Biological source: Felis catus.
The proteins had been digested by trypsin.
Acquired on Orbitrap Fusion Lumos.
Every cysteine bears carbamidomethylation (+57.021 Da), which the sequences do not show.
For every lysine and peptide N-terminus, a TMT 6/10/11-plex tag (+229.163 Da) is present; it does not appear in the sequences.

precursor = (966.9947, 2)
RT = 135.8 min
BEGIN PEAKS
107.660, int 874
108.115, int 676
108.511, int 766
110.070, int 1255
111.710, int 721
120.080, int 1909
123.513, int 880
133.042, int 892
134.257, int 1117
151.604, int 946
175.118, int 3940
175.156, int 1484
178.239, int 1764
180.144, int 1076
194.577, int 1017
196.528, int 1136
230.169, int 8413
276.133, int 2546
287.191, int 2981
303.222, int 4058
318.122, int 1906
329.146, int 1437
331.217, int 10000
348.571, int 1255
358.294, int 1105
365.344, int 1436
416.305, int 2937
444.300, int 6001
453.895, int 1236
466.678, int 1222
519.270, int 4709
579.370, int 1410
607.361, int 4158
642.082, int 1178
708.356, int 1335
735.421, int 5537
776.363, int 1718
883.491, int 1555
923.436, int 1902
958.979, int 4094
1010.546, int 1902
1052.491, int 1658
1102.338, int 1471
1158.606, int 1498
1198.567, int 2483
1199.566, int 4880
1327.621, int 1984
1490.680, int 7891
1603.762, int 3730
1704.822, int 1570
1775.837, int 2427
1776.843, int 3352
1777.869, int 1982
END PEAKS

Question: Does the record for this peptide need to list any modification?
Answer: Negative.

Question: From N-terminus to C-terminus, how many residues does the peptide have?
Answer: A total of 13 residues.

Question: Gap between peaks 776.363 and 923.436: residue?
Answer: With a residue mass of 147.068, phenylalanine (F) matches the gap of 147.073.

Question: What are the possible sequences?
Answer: TIYQFQFQEALCR (prob. 99%)

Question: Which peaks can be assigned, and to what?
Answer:
m/z 175.12: y1+
m/z 519.27: y4+
m/z 776.36: y6+
m/z 923.44: y7+
m/z 1198.57: y9+
m/z 331.22: b1+
m/z 444.30: b2+
m/z 607.36: b3+
m/z 735.42: b4+
m/z 1010.55: b6+
m/z 318.12: y2-NH3+
m/z 303.22: a1+
m/z 416.31: a2+
m/z 579.37: a3+
m/z 276.13: int QF
m/z 329.15: int QEA
m/z 120.08: Imm-F
m/z 133.04: Imm-C(cam)
m/z 230.17: whole tag

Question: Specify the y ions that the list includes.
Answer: y1, y4, y6, y7 and y9.

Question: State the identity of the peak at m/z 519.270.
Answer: m/z 519.270, ion y4+, the last 4 residues (ALCR), charge 1+.

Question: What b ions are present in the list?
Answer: b1, b2, b3, b4 and b6.